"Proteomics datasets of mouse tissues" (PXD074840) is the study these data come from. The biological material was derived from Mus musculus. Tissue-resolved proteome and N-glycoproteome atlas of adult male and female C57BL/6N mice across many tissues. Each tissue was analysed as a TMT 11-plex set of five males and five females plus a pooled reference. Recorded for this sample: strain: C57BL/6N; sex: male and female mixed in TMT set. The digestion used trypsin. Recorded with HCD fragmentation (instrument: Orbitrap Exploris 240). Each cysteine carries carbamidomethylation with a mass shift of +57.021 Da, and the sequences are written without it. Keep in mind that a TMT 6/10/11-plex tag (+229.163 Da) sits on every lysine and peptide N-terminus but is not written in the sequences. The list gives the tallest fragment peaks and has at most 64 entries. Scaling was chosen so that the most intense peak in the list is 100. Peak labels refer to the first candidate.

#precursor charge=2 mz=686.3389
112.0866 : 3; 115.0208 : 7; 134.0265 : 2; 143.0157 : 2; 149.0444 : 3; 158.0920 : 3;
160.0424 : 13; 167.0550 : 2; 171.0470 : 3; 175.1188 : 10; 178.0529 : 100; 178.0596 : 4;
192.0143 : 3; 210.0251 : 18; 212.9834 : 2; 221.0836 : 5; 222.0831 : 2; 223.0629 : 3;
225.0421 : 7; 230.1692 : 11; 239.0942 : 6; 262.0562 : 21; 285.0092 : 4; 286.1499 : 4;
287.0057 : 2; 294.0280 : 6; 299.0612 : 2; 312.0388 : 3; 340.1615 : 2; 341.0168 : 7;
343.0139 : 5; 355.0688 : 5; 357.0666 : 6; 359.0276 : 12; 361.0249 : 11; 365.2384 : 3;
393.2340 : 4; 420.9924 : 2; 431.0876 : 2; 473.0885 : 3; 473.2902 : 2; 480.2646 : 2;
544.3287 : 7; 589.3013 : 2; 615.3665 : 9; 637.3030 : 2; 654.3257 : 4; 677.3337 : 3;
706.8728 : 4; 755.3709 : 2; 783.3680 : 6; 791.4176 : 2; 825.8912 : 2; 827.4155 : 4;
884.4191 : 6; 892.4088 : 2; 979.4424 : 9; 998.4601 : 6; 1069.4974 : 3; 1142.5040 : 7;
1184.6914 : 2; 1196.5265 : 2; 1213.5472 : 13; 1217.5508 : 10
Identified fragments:
112.0866,immonium R-NH3
158.0920,y1-NH3
175.1188,y1
230.1692,intact tag
286.1499,y2-NH3
365.2384,a1
393.2340,b1
480.2646,b2
589.3013,y5
654.3257,b4
677.3337,prec-H2O++
755.3709,a5
783.3680,b5
884.4191,b6
892.4088,y8
979.4424,y9
998.4601,b7
1069.4974,b8
Candidate: YSSSETNAQR
ID confidence: 99%
Modified residues: only the fixed ones; Backbone bonds with an ion: 8 of 9; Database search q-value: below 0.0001; Organism: Mus musculus; Observed mass: 1370.663 Da; Order taken from the database: none